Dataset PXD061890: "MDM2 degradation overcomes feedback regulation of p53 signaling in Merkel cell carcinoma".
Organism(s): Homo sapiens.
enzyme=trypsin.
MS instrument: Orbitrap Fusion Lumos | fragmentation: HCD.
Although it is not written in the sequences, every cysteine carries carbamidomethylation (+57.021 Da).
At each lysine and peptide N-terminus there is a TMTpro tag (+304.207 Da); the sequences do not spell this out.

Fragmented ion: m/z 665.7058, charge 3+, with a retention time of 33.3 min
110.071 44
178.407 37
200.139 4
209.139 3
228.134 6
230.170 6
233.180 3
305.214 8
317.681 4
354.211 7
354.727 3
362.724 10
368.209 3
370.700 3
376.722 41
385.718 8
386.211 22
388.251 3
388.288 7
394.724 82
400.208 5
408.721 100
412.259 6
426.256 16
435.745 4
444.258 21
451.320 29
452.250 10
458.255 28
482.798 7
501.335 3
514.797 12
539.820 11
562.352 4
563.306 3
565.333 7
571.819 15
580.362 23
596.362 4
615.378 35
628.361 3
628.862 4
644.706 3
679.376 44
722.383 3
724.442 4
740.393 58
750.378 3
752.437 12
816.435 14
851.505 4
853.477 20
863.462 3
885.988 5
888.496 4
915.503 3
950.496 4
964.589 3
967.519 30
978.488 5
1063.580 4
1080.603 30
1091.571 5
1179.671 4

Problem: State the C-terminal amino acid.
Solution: That is lysine (K).

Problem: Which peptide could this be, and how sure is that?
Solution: M[+15.9949]LNHVLNICEK
Confidence in the match: 99%
Also possible: none in contention

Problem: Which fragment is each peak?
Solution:
imm H	110.07
int LN-CO	200.14
int LN	228.13
cleaved tag	305.21
y3++	370.70
b4-NH3++	400.21
b4++	408.72
y1	451.32
b1	452.25
b5++	458.26
b2-CH4SO	501.34
b6++	514.80
y2-H2O	562.35
b7-NH3++	563.31
b2	565.33
b7++	571.82
y2	580.36
b3-CH4SO	615.38
b8++	628.36
b8++ 13C	628.86
b3	679.38
y3-H2O	722.38
y3	740.39
b4-CH4SO	752.44
b4	816.44
b5-CH4SO	851.51
y4	853.48
b5	915.50
y5-NH3	950.50
b6-CH4SO	964.59
y5	967.52
y6-NH3	1063.58
y6	1080.60
y7	1179.67

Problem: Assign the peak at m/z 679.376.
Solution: That's b3 at m/z 679.376, in other words the first 3 residues (MLN), charge 1+.

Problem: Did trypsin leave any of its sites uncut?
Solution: No, none.

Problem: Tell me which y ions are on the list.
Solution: y1, y2, y3, y4, y5, y6 and y7.